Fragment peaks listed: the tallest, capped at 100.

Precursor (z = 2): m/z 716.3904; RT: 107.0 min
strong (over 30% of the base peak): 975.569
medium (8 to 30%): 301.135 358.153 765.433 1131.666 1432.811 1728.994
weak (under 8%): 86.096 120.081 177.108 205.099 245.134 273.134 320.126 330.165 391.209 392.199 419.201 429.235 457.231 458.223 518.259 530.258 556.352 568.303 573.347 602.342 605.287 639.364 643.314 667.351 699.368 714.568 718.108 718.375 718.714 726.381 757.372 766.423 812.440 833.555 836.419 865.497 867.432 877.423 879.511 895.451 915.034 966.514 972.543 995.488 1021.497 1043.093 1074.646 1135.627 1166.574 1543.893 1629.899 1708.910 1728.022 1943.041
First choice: NWGVPIPFFLNK
How sure: 90%
Lower-ranked matches: none in contention
Theoretical neutral mass: 1430.7711 Da | Matched intensity: 66% | Bonds covered: 4 of 11 | Precursor neutral mass: 1430.766 Da
Peak assignments:
ion	m/z
y6	765.433
y8	975.569
y9	1074.646
y10	1131.666
b2	301.135
b3	358.153
b4	457.231
b6	667.351
a2	273.134
a6	639.364
int. PFF	392.199
imm. L/I	86.096
imm. F	120.081

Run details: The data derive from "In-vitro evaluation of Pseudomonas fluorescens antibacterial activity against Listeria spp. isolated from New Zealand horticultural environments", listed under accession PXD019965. Species: Pseudomonas fluorescens. Sample conditions: material: cells; medium: BHI broth; time: 24 h growth; extract: whole-cell lysate, tryptic digest. Cleavage enzyme: trypsin. Spectra from TripleTOF 6600.